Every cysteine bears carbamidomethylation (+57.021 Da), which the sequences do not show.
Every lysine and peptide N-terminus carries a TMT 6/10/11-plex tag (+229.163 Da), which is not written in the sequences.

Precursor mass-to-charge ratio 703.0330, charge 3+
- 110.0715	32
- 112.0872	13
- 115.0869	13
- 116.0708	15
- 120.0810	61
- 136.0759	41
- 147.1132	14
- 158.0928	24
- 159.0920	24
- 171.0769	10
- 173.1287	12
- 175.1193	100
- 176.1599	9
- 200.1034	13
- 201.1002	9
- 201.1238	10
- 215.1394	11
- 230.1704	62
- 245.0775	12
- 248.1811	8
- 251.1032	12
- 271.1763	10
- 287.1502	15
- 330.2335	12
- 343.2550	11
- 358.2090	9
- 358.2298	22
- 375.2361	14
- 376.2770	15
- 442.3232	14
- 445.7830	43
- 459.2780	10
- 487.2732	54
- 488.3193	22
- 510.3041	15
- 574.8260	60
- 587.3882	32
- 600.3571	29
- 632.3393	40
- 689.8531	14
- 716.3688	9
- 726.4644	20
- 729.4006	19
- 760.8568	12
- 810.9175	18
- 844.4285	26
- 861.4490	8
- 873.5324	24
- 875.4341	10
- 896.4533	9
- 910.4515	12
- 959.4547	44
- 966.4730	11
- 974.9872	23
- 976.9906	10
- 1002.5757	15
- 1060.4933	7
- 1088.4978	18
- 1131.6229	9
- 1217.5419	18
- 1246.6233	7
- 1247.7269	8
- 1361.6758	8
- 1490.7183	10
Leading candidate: QEIEDDEEFRVLSLR
Probability correct: 0.99
PTMs: only the fixed ones; Calculated monoisotopic mass: 2106.0796 Da; Precursor mass error: -1.2 ppm; Backbone bonds with an ion: 13 of 14; Protein's organism: Drosophila melanogaster; Observed mass: 2106.077 Da; Residues the ladder does not order: F9-R10
Peak annotations: 175.1193 = y1 | 230.1704 = tag ion | 120.0810 = Imm-F | 574.8260 = y9(2+) | 487.2732 = b2 | 959.4547 = b6 | 445.7830 = y7(2+) | 632.3393 = y10(2+) | 587.3882 = y5 | 600.3571 = b3 | 844.4285 = b5 | 873.5324 = y7-NH3 | 158.0928 = y1-NH3 | 358.2298 = b1 | 488.3193 = y4 | 726.4644 = y6-NH3 | 729.4006 = b4 | 1088.4978 = b7 | 810.9175 = y13(2+) | 1217.5419 = b8 | 510.3041 = y8(2+) | 1002.5757 = y8-NH3 | 689.8531 = y11(2+) | 375.2361 = y3 | 112.0872 = Imm-R-NH3 | 910.4515 = b13(2+) | 330.2335 = a1 | 245.0775 = int(ED) | 173.1287 = int(LS-CO) | 760.8568 = b10(2+) | 201.1238 = int(LS) | 459.2780 = a2 | 875.4341 = y14(2+) | 1490.7183 = y12-NH3 | 271.1763 = y2-NH3 | 1131.6229 = y9-NH3 | 358.2090 = y3-NH3 | 1361.6758 = y11-NH3

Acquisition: Taxonomy: Drosophila melanogaster. iPOND (isolation of proteins on nascent DNA) coupled to TMT quantitative proteomics was used to identify replication fork-associated proteins in post-MZT Drosophila embryos and cultured S2 cells. EdU pulse-labelled samples were compared with thymidine chase controls across biological replicates multiplexed in one TMT experiment per system. Experimental condition: extract: iPOND streptavidin pull-down of EdU-labelled nascent chromatin; multiplexed conditions: EdU pulse and thymidine chase replicates. Digestion enzyme: trypsin. Note that fragmentation was by HCD.